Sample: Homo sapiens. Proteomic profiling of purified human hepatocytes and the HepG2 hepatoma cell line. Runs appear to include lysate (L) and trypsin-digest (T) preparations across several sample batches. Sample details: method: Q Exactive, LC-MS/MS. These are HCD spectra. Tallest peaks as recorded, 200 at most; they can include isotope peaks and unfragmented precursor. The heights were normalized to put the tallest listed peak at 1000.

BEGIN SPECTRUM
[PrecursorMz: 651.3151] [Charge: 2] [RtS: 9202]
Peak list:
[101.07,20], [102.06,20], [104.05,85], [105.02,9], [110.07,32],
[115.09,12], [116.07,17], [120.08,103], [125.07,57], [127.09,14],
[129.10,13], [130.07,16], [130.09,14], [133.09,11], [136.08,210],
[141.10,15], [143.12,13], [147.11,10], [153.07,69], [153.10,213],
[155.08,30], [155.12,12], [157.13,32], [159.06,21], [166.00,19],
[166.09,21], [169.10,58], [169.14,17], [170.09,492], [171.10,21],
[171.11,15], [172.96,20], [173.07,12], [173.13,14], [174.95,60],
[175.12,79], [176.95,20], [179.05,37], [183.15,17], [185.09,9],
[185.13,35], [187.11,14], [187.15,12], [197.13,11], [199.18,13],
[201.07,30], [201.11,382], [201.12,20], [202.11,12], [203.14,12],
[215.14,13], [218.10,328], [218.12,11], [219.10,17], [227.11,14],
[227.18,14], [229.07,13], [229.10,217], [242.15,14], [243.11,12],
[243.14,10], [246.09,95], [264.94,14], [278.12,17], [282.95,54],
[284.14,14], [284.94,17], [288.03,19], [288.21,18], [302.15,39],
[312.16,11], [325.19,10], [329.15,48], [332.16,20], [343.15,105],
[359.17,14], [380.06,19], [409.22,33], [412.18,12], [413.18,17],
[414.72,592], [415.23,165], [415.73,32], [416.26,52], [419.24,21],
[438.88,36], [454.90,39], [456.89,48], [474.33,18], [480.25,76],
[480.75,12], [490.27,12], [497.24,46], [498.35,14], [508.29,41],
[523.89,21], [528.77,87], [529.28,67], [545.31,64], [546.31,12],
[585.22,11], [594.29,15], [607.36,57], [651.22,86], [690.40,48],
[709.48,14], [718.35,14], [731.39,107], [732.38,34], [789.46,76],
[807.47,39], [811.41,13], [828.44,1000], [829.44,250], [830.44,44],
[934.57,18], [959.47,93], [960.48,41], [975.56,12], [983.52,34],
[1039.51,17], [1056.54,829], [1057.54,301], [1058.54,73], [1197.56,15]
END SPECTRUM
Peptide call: NMPMPWEQIR 0.99
Mods: none
Formula: C57H88N16O15S2
Monoisotopic mass: 1300.6056 Da
Bond coverage: 9 of 9
Observed mass: 1300.616 Da
Order not shown by the fragments: none
Explained peaks: 101.07: imm. Q, 102.06: imm. E, 104.05: imm. M, 175.12: y1, 201.11: internal-MP-28, 202.11: internal-MP-28 13C, 218.10: a2, 219.10: a2 13C, 229.07: b2-17, 229.10: internal-MP, 242.15: internal-QI, 246.09: b2, 284.14: internal-PW, 288.21: y2, 343.15: b3, 413.18: internal-PWE, 414.72: y6(2+), 415.23: y6(2+) 13C, 415.73: y6(2+) 13C2, 416.26: y3, 480.25: y7(2+), 480.75: y7(2+) 13C, 528.77: y8(2+), 545.31: y4, 546.31: y4 13C, 594.29: y9(2+), 731.39: y5, 732.38: y5 13C, 811.41: y6-17, 828.44: y6, 829.44: y6 13C, 830.44: y6 13C2, 959.47: y7, 960.48: y7 13C, 1039.51: y8-17, 1056.54: y8, 1057.54: y8 13C, 1058.54: y8 13C2